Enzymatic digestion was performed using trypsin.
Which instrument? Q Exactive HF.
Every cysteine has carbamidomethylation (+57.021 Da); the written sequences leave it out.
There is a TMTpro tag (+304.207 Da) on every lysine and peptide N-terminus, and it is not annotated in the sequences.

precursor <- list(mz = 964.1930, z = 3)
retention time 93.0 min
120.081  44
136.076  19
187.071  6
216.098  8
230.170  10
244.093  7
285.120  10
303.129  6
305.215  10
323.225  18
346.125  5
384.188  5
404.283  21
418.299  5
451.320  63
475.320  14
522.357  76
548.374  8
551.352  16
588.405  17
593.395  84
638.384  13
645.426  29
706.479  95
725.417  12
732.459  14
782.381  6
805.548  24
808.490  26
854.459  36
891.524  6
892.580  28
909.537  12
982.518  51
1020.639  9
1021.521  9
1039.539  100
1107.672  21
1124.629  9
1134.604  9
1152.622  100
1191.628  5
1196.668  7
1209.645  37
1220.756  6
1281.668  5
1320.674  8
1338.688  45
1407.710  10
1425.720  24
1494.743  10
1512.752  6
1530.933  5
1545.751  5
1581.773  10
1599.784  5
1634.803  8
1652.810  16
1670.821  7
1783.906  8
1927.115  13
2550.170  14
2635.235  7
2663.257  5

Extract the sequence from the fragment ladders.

The 3+ precursor at m/z 964.1930 corresponds to a neutral mass of 2889.557 Da.

y series, C-terminal residue first, counted from water plus a proton (19.018):
y1 451.320: +432.302 = K(+304.21)
y2 522.357: +71.037 = A
y3 593.395: +71.038 = A
y4 706.479: +113.084 = L/I
y5 805.548: +99.069 = V
y6 892.580: +87.032 = S
y7 1020.639: +128.059 = Q
y8 1107.672: +87.033 = S
y9 1220.756: +113.084 = L/I
From: last y ion; to: whole peptide (MH+); difference: 1669.81 = a stretch that the mass alone does not identify

b series read N-terminus first; origin at a proton (1.007):
b1 404.283: +403.276 = V with the terminal +304.21
b2 551.352: +147.069 = F
b3 638.384: +87.032 = S
b4 725.417: +87.033 = S
b5 854.459: +129.042 = E
b6 982.518: +128.059 = Q
b7 1039.539: +57.021 = G
b8 1152.622: +113.083 = L/I
b9 1209.645: +57.023 = G
b10 1338.688: +129.043 = E
b11 1425.720: +87.032 = S
b12 1512.752: +87.032 = S
b13 1599.784: +87.032 = S
b14 1670.821: +71.037 = A
b15 1783.906: +113.085 = L/I

Peptide match VFSSEQGLGESSSALSQSVIAAK; calc. mass 2889.558 Da. The steps do not tell L from I, so the letters chosen there are not shown by the ladders.

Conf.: confident, 99%
Ion assignments:
- 120.08: imm(F)
- 187.07: GE internal
- 216.10: SQ internal
- 285.12: SQS-H2O internal
- 303.13: SQS internal
- 305.22: cleaved tag
- 404.28: b1
- 451.32: y1
- 522.36: y2
- 551.35: b2
- 593.40: y3
- 638.38: b3
- 706.48: y4
- 725.42: b4
- 805.55: y5
- 854.46: b5
- 892.58: y6
- 982.52: b6
- 1020.64: y7
- 1021.52: b7-H2O
- 1039.54: b7
- 1107.67: y8
- 1124.63: a8
- 1134.60: b8-H2O
- 1152.62: b8
- 1191.63: b9-H2O
- 1209.65: b9
- 1220.76: y9
- 1320.67: b10-H2O
- 1338.69: b10
- 1407.71: b11-H2O
- 1425.72: b11
- 1494.74: b12-H2O
- 1512.75: b12
- 1581.77: b13-H2O
- 1599.78: b13
- 1652.81: b14-H2O
- 1670.82: b14
- 1783.91: b15